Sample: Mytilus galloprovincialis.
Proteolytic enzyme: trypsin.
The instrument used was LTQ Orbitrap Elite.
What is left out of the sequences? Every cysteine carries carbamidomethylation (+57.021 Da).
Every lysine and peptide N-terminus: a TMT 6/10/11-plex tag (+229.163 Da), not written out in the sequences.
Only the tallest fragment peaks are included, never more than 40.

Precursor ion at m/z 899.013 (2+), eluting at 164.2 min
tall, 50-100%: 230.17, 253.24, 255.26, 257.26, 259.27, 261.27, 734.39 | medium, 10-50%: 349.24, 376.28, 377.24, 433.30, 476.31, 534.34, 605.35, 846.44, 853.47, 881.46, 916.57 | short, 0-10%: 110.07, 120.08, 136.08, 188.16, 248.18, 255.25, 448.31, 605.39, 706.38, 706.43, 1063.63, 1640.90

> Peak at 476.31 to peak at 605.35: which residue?
Between the peaks lies a gap of 129.04, matching glutamate (E), for which the residue mass is 129.04.

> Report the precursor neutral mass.
The m/z less the proton mass (1.00728), all multiplied by 2, is 1796.011 Da.

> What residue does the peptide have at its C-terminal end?
Lysine, written K.

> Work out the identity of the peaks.
ion	m/z
y(1)+	376.28
y(2)+	433.30
y(3)+	534.34
y(5)+	706.43
y(7)+	916.57
y(8)+	1063.63
b(1)+	377.24
b(2)+	476.31
b(3)+	605.35
b(4)+	734.39
b(5)+	881.46
a(1)+	349.24
a(2)+	448.31
a(5)+	853.47
imm. F	120.08
whole tag	230.17

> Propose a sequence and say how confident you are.
- FVEEFPLTATGK 0.99

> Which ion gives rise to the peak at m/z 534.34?
m/z 534.34 is assigned as y(3)+, that is, the last 3 residues (TGK), charge 1+.

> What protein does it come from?
AMP-binding enzyme C-terminal domain-containing protein (MGAL_10B090690, A0A8B6BU03), residues 77 to 88.

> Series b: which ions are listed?
b1, b2, b3, b4 and b5.

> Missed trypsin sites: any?
No site was missed.